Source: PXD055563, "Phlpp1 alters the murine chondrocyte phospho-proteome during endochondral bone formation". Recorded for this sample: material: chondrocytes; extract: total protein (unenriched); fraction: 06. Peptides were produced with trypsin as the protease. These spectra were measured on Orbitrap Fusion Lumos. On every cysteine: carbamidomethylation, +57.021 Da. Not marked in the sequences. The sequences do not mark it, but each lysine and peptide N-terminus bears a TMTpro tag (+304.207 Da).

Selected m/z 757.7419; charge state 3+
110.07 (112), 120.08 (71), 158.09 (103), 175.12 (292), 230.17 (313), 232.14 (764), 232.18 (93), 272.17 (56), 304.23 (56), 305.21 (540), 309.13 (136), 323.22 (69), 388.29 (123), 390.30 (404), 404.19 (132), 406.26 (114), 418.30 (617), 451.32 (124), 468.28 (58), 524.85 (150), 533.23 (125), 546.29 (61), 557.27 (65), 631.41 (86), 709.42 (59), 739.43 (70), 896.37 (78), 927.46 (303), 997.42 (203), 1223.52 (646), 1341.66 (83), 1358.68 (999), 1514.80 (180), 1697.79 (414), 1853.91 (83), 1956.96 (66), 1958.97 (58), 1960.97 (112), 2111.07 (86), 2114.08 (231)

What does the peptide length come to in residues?
It has 15 residues.

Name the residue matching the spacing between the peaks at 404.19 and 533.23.
It works out to 129.04, which fits glutamate (E) (residue mass 129.04).

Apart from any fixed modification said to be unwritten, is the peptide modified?
No, none.

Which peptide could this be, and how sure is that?
LPTKPETSFEEGDGR
Posterior probability: 0.99

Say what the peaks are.
232.14 is y2 | 1223.52 is y11 | 418.30 is b1 | 305.21 is cleaved tag | 390.30 is a1 | 927.46 is y14(2+) | 175.12 is y1 | 997.42 is y9 | 524.85 is b4(2+) | 404.19 is y4 | 533.23 is y5 | 158.09 is y1-NH3 | 631.41 is internal-PTK | 1853.91 is y14 | 896.37 is y8 | 120.08 is imm(F)

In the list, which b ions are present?
b1 and b4.

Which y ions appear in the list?
y1, y2, y4, y5, y8, y9, y11 and y14.

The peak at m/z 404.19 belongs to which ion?
The peak at m/z 404.19 belongs to y4, i.e. the last 4 residues (GDGR), charge 1+.

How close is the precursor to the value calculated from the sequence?
Referenced to the computed m/z of 757.7419, the error is 0.0 ppm.